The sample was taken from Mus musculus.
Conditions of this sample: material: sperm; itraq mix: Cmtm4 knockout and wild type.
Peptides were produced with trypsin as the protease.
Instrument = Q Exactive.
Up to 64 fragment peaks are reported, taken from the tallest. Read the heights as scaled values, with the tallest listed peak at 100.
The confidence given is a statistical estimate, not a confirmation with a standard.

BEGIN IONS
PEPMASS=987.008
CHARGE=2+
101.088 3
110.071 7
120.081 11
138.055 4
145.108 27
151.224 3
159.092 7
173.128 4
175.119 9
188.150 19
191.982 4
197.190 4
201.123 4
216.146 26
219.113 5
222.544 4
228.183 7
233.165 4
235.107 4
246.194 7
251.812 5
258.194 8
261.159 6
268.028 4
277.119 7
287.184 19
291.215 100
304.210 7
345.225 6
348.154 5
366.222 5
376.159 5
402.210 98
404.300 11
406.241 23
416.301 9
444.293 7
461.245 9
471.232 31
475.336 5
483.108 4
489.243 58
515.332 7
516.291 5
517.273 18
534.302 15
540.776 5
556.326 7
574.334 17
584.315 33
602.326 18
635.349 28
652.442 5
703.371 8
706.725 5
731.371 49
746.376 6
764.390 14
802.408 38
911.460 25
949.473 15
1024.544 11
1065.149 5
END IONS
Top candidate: [iTRAQ4plex]-AAN[Deamidated]SLEAFIFETQDK[iTRAQ4plex]
Chance of being right: 99%
Explained intensity: 81%
Cleavages seen: 14 of 14
Protein match: Hypoxia up-regulated protein 1 (Hyou1, Q9JKR6)
Location: 739-753
Organism: Mus musculus
Fragment assignments: [(120.081, "immonium F"), (145.108, "intact tag"), (173.128, "internal SL-CO"), (188.150, "a1"), (201.123, "internal SL"), (216.146, "b1"), (219.113, "internal AF"), (233.165, "internal FI-CO"), (261.159, "internal FI"), (277.119, "internal FE"), (287.184, "b2"), (291.215, "y1"), (348.154, "internal EAF"), (402.210, "b3"), (406.241, "y2"), (461.245, "a4"), (471.232, "b4-H2O"), (489.243, "b4"), (516.291, "y3-H2O"), (517.273, "y3-NH3"), (534.302, "y3"), (574.334, "a5"), (584.315, "b5-H2O"), (602.326, "b5"), (635.349, "y4"), (703.371, "a6"), (731.371, "b6"), (746.376, "y5-H2O"), (764.390, "y5"), (802.408, "b7"), (911.460, "y6"), (949.473, "b8"), (1024.544, "y7")]